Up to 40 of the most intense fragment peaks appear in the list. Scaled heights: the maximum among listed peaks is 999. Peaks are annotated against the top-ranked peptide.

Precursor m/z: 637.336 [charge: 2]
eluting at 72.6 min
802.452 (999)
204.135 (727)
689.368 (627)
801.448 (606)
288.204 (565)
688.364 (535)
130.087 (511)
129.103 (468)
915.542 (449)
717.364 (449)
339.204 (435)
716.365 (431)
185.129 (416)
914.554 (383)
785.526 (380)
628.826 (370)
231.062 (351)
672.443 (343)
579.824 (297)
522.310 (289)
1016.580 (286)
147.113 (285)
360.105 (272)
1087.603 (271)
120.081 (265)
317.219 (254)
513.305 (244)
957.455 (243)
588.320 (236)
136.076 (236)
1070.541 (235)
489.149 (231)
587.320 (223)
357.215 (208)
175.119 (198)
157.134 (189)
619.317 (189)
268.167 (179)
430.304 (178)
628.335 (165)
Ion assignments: {"y1 +K": 147.113, "y2 +G": 204.135, "y10": 1087.603, "b10": 1070.541, "y1-H2O": 129.103, "y1-NH3": 130.087, "precursor-H2O^2+": 628.335, "precursor-NH3^2+": 628.826}
Possible sequences:
#1 EGAVRWSLGNGK | very likely
Calculated mass: 1272.6575 Da | Explained intensity: 21% | Organism: Mus musculus

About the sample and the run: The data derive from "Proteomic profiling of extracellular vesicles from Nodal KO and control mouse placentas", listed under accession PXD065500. The sample was obtained from Mus musculus. The sample: material: placental extracellular vesicles; time: embryonic day 10.5; extract: size exclusion chromatography EVs, gel band. The enzyme used for digestion was trypsin. The instrument was Orbitrap Fusion.